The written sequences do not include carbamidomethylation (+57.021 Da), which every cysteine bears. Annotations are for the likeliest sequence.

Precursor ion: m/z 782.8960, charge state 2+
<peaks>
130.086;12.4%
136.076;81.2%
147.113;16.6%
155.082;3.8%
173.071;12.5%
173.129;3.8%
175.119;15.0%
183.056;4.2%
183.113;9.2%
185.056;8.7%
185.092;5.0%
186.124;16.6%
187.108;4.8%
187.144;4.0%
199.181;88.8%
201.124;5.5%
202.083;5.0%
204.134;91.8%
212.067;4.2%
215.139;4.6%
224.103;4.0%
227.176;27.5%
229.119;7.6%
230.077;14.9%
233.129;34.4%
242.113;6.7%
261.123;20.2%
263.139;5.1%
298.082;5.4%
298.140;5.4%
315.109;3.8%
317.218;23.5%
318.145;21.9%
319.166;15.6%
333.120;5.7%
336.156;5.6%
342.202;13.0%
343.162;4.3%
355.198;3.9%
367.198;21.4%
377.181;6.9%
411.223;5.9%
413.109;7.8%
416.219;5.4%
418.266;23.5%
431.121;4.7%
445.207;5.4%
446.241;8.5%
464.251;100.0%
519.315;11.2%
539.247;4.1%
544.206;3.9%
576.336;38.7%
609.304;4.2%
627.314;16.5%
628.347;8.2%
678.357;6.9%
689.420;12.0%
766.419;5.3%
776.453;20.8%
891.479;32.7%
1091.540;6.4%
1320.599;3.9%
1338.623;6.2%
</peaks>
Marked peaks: 130.09 -> y1-NH3, 147.11 -> y1, 173.13 -> SL-CO internal, 183.11 -> SL-H2O internal, 186.12 -> y2-H2O, 187.11 -> y2-NH3, 187.14 -> TL-CO internal, 199.18 -> a2, 201.12 -> SL internal, 202.08 -> DN-CO internal, 204.13 -> y2, 215.14 -> TL internal, 227.18 -> b2, 229.12 -> LD internal, 230.08 -> DN internal, 317.22 -> y3, 333.12 -> NW[+31.9898] internal, 342.20 -> b3, 343.16 -> LDN internal, 418.27 -> y4, 446.24 -> y9++, 519.32 -> y5, 576.34 -> y6, 689.42 -> y7, 776.45 -> y8, 891.48 -> y9, 1091.54 -> y10-H2O, 1320.60 -> y12-H2O, 1338.62 -> y12
Proposed peptide: LLDNW[+31.9898]DSLGTTLGK, probability 90%
Mods: dioxidation on W5
Elemental formula: C68H109N17O25
Monoisotopic mass: 1563.7781 Da
Backbone bonds with an ion: 11 of 13
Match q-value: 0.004
Species: Equus caballus
Neutral mass: 1563.777 Da

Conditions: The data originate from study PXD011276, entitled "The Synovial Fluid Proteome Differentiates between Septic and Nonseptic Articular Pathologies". The sample was obtained from Equus caballus. Synovial fluid treated with hyaluronidase, low-abundance proteins enriched with ProteoMiner beads, on-bead trypsin digestion with RapiGest; nano-LC C18 2 h gradient, Q Exactive HF positive DDA top12 HCD; Progenesis QI label-free quantification. Sample details: material: synovial fluid; health: osteochondrosis; extract: ProteoMiner low-abundance protein enrichment, on-bead tryptic digest. Proteins were digested with trypsin.